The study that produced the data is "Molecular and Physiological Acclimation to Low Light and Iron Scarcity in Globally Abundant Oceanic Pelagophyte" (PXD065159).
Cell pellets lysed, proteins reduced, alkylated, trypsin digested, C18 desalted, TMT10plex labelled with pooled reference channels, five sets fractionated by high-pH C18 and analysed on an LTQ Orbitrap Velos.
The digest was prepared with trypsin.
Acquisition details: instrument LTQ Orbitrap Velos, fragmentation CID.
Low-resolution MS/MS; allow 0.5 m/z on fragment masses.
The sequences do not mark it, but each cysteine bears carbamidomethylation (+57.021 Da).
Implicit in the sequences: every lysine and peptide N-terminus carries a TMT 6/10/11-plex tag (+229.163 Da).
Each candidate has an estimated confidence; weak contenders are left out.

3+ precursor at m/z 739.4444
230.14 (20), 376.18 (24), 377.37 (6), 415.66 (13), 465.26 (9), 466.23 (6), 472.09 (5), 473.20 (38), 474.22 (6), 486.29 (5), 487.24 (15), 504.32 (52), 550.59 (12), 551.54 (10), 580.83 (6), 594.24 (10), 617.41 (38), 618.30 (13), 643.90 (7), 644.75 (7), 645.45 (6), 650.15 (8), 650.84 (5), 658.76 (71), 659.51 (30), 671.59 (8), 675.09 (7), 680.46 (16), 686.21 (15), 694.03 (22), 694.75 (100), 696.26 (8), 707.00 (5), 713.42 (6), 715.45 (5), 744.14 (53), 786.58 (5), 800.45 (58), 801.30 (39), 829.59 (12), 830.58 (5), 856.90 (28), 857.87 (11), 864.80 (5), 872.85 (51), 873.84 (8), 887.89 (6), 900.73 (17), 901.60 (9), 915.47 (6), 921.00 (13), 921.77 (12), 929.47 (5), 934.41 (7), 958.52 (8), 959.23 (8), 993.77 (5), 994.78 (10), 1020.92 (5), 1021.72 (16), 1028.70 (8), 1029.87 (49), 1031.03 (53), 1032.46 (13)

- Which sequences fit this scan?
  AGDKVGNSEAVLLQK (secure, 99%)

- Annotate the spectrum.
  376.18 is y(1) +K | 504.32 is y(2) +Q | 617.41 is y(3) +L | 829.59 is y(5) +VL | 900.73 is y(6) +A | 1029.87 is y(7) +E | 694.03 is y(11)++ | 872.85 is y(12)++ +K | 473.20 is b(3) +AGD | 929.47 is b(5) +KV | 465.26 is b(5)++ | 594.24 is b(8)++ +GNS | 658.76 is b(9)++ +E | 694.75 is b(10)++ +A | 744.14 is b(11)++ +V | 800.45 is b(12)++ +L | 856.90 is b(13)++ +L | 486.29 is y(2)-H2O | 487.24 is y(2)-NH3 | 713.42 is y(4)-NH3 | 415.66 is b(4)++ or y(5)++ | 921.00 is b(14)++ or y(13)-H2O++ | 958.52 is y(14)++ or a(6) | 377.37 is y(1) isotope | 474.22 is b(3) isotope | 618.30 is y(3) isotope | 901.60 is y(6) isotope

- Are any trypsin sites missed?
  1 missed: after K4.

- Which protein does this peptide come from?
  Large ribosomal subunit protein uL10-like insertion domain-containing protein (PCAL00307_LOCUS18985, A0A7S4ECC4), residues 171 to 185; it is shared, with other genes numbering 1.

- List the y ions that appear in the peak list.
  y1, y2, y3, y5, y6, y7, y11 and y12.